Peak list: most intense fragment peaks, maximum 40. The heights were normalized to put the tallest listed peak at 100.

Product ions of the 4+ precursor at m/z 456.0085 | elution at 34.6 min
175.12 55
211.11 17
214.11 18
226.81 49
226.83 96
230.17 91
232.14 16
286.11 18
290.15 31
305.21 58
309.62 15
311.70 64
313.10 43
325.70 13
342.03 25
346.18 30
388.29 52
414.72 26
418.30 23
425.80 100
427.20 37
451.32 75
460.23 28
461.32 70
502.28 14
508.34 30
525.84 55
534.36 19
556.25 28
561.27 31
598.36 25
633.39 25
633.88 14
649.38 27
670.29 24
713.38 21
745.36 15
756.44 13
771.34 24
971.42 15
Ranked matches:
#1 [TMTpro]-LK[TMTpro]AETNEHDR (99%)
Modified residues: a TMTpro tag on the N-terminus and a TMTpro tag on K2 | Formula: C65[13C]14H131N19[15N]4O25 | Theoretical neutral mass: 1820.0038 Da | Precursor error: +0.6 ppm | Cleavages seen: 9 of 9 | Taxon: Bdellovibrio bacteriovorus | Stretches of unproven order: none
Annotation:
mz,ion
175.12,y1
290.15,y2
427.20,y3
214.11,y3^2
556.25,y4
670.29,y5
771.34,y6
971.42,y8
418.30,b1
425.80,b2^2
461.32,b3^2
525.84,b4^2
633.39,b6^2
305.21,whole tag

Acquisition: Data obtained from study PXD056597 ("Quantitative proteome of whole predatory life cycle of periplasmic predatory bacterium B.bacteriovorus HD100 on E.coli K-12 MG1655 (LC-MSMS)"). The biological material was derived from Bdellovibrio bacteriovorus HD100. Sample conditions: strain: HD100 and K-12 MG1655; material: cell pellet; genotype: wild type; medium: Ca/HEPES buffer. Digestion enzyme: trypsin. Measured on Orbitrap Fusion Lumos.